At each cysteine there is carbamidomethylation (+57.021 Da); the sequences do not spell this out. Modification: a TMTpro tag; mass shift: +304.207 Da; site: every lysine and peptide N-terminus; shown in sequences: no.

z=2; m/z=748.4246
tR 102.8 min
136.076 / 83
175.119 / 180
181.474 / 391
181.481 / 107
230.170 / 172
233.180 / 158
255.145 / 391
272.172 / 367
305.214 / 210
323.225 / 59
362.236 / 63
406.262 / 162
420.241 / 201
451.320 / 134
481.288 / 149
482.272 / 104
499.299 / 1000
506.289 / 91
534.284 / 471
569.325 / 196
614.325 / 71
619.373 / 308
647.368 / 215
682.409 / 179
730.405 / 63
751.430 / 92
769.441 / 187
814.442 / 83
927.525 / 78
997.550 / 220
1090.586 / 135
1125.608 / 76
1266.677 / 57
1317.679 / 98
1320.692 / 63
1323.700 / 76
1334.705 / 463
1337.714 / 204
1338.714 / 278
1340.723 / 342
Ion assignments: [(175.119, "y1"), (272.172, "y2"), (499.299, "y4"), (614.325, "y5"), (814.442, "y7"), (927.525, "y8"), (1090.586, "y9"), (406.262, "b1"), (569.325, "b2"), (682.409, "b3"), (769.441, "b4"), (997.550, "b6"), (1125.608, "b7"), (255.145, "y2-NH3"), (481.288, "y4-H2O"), (482.272, "y4-NH3"), (751.430, "b4-H2O"), (136.076, "immonium Y"), (305.214, "whole tag")]
Proposed sequence: TYISIDQVPR
Est. probability: 99%
Formula: C61[13C]7H111N15[15N]2O20; Calculated mass: 1494.8367 Da; Precursor error: -1.4 ppm; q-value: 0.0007; Precursor neutral mass: 1494.835 Da; Cleavage: one end was not made by the enzyme

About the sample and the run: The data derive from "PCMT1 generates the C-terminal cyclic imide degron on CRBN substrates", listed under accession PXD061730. Organisms in this study: Homo sapiens and Mus musculus. Sample details: run type: fraction series; material: hippocampus; tmt channels: wild type and Crbn knockout mice (4 each); fraction: 10. Digestion enzyme: trypsin. The instrument in this experiment was Orbitrap Eclipse; ions were fragmented by HCD.